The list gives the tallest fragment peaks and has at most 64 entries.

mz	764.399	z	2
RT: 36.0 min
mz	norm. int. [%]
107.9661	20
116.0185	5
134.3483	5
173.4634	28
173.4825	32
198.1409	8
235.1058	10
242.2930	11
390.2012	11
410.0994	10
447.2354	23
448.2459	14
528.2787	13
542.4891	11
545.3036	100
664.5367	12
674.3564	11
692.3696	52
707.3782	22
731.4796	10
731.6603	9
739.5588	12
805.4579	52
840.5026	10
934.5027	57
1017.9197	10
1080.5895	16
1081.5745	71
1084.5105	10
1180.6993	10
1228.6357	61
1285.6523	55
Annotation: 448.2459 y4, 545.3036 y5, 692.3696 y6, 805.4579 y7, 934.5027 y8, 1081.5745 y9, 1228.6357 y10, 1285.6523 y11, 447.2354 b3, 528.2787 y5-17, 674.3564 y6-18, 390.2012 internal-FEL
Rank 1: K[GG]GFFELFPSVSR [0.99]
Mods: a diglycine remnant of ubiquitin on K1
Calculated mass: 1526.7882 Da
Intensity explained: 67%
Bond coverage: 8 of 11

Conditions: Organism of origin: Mus musculus. The sample: material: liver tissue; health: hepatocellular carcinoma. Digestion was done with trypsin. The spectra come from Orbitrap Fusion, and fragmentation was by HCD.